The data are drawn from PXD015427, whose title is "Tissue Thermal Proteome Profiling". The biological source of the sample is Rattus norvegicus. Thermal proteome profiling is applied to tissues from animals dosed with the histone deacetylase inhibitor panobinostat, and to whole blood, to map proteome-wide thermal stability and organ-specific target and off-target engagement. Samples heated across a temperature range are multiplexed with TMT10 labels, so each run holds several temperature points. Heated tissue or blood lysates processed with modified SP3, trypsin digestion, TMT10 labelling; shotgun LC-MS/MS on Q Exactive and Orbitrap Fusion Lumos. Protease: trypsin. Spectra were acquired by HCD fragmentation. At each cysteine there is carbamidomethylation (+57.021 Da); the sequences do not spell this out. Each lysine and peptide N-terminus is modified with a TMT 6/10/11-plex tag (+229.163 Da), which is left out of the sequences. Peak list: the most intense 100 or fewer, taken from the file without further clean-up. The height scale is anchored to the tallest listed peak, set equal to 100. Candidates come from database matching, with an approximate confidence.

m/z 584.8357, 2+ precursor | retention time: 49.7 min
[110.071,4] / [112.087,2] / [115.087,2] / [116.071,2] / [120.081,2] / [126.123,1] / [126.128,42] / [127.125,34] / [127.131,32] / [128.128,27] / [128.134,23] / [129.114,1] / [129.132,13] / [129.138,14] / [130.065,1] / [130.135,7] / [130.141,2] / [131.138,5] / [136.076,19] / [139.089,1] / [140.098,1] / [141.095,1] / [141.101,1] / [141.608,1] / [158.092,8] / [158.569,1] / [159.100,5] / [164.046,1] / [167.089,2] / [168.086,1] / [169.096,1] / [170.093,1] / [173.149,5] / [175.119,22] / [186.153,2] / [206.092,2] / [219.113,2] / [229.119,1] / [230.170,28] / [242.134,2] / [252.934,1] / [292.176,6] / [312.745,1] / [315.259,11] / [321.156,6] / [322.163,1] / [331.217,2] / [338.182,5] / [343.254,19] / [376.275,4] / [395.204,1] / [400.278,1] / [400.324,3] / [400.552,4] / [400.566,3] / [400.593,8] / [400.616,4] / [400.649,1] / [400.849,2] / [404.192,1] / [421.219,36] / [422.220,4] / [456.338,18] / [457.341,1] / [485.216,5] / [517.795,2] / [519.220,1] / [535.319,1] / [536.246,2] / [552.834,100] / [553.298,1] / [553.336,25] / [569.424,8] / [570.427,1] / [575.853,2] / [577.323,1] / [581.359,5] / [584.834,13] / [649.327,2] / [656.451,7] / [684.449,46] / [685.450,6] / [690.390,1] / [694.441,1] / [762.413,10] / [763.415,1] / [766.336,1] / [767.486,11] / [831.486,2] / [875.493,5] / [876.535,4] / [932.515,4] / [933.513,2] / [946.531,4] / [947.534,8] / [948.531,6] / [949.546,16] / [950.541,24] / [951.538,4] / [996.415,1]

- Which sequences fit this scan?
    LLLDM[Oxidation]YR	90%
  IILDM[Oxidation]YR	10%

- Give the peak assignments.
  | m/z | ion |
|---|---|
| 552.83 | p-CH4SO++ |
| 684.45 | b4 |
| 126.13 | tag reporter |
| 421.22 | y3-CH4SO |
| 127.13 | tag reporter |
| 127.13 | tag reporter |
| 230.17 | intact tag |
| 128.13 | tag reporter |
| 553.34 | p-CH4SO++ 13C |
| 128.13 | tag reporter |
| 175.12 | y1 |
| 343.25 | b1 |
| 136.08 | Y immonium |
| 456.34 | b2 |
| 129.14 | tag reporter |
| 584.83 | p++ |
| 129.13 | tag reporter |
| 315.26 | a1 |
| 767.49 | b5-CH4SO |
| 762.41 | y6-CH4SO |
| 569.42 | b3 |
| 158.09 | y1-NH3 |
| 130.14 | tag reporter |
| 656.45 | a4 |
| 685.45 | b4 13C |
| 321.16 | y2-NH3 |
| 131.14 | tag reporter |
| 485.22 | y3 |
| 338.18 | y2 |
| 422.22 | y3-CH4SO 13C |
| 649.33 | y5-CH4SO |
| 130.14 | tag reporter |
| 112.09 | R-NH3 immonium |
| 536.25 | y4-CH4SO |
| 831.49 | b5 |
| 126.12 | tag reporter |
| 763.42 | y6-CH4SO 13C |
| 129.11 | R immonium |
| 457.34 | b2 13C |
| 570.43 | b3 13C |

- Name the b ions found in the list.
  b1, b2, b3, b4 and b5.

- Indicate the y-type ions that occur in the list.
  y1, y2 and y3.

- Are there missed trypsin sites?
  There are none.

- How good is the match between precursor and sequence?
  The expected m/z is 584.8335, making the error +3.7 ppm.